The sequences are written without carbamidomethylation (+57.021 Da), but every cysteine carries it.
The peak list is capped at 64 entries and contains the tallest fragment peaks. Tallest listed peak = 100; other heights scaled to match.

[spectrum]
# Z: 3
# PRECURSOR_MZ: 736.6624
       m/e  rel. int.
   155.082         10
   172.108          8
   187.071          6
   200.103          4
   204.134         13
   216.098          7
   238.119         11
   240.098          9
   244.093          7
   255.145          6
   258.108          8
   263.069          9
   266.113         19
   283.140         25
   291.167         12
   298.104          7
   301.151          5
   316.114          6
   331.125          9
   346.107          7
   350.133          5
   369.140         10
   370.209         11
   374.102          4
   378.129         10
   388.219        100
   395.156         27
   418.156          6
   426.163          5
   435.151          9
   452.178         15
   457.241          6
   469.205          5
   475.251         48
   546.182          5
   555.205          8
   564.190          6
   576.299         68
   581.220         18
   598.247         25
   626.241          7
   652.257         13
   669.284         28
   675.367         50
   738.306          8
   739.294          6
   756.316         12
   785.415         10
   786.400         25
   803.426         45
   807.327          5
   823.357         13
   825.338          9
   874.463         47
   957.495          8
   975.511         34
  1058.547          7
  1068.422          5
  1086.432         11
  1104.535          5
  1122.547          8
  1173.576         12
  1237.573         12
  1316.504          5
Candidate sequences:
1. (+26)-QQEGEASSQDM(ox)TAQVTSPSGK (80%)
Neutral mass: 2206.965 Da
Peak labels: 155.08 b1, 172.11 int(AQ-CO), 187.07 int(EG), 200.10 int(AQ), 204.13 y2, 216.10 int(SQ), 240.10 int(QE-H2O), 244.09 int(QD), 255.15 a2, 258.11 int(QE), 263.07 int(DM(ox)), 266.11 b2-NH3, 283.14 b2, 291.17 y3, 298.10 int(EGE-H2O), 301.15 int(TAQ), 316.11 int(EGE), 331.13 int(SQD), 370.21 y4-H2O, 388.22 y4, 395.16 b3-NH3, 418.16 int(SSQD), 435.15 int(DM(ox)TA), 452.18 b4-NH3, 457.24 y5-H2O, 469.21 b4, 475.25 y5, 576.30 y6, 581.22 b5-NH3, 598.25 b5, 652.26 b6-NH3, 669.28 b6, 675.37 y7, 738.31 b7-H2O, 739.29 b7-NH3, 756.32 b7, 785.42 y8-H2O, 786.40 y8-NH3, 803.43 y8, 825.34 b8-H2O, 874.46 y9, 957.50 y10-H2O, 975.51 y10, 1058.55 y11-CH4SO, 1068.42 b10-H2O, 1086.43 b10, 1104.54 y11-H2O, 1122.55 y11, 1173.58 y12-CH4SO, 1237.57 y12, 1316.50 b12-H2O

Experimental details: Species listed for the study: Homo sapiens and Mus musculus. Sample conditions: strain: C2 myotubes; material: myotube lysate pull-down eluate (gel band). The peptides result from digestion with trypsin. MS used: Q Exactive. The peak lists were processed by MaxQuant, which moves fragments of known charge to their 1+ m/z.